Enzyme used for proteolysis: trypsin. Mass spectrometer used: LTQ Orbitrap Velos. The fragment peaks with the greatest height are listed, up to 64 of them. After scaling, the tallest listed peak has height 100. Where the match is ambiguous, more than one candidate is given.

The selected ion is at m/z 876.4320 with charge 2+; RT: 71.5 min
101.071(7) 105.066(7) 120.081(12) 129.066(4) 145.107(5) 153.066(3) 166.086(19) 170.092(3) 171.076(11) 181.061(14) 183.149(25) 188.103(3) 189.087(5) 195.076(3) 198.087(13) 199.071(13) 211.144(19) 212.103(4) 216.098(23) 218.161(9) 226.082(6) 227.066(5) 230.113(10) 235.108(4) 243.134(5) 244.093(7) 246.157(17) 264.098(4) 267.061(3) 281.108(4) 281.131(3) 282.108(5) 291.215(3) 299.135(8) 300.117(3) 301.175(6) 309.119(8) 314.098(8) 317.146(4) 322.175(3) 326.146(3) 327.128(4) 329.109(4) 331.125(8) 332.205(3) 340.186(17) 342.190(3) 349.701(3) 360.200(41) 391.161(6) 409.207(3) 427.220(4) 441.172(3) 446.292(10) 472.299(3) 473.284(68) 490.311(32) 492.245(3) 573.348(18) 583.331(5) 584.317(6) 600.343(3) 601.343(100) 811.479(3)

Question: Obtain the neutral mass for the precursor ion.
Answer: The calculation (m/z − 1.00728) × 2 returns 1750.849 Da.

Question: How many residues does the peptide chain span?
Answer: Its length is 14 residues.

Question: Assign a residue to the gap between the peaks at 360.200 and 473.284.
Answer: The gap comes to 113.084. The residue that fits is leucine or isoleucine (L/I), residue mass 113.084.

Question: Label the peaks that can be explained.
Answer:
101.071	imm Q
120.081	imm F
166.086	y1
171.076	internal-ST-H2O
183.149	internal-PL-CO
188.103	internal-QS-CO
189.087	internal-ST
198.087	internal-QS-H2O
211.144	internal-PL
212.103	internal-TQ-H2O
216.098	internal-QS
218.161	a1
230.113	internal-TQ
243.134	internal-LE
244.093	internal-QD
246.157	b1
299.135	internal-STQ-H2O
317.146	internal-STQ
322.175	internal-PLE-H2O
331.125	internal-SQD
332.205	a2
340.186	internal-PLE
342.190	b2-H2O
360.200	b2
391.161	y3-H2O
427.220	internal-PLES
473.284	b3
573.348	a4
583.331	b4-H2O
584.317	b4-NH3
601.343	b4
811.479	b6

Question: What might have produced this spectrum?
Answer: [iTRAQ4plex]-TNLQPLESTQSQDF
P(correct): 99%

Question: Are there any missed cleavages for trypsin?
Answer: Missed sites: 0.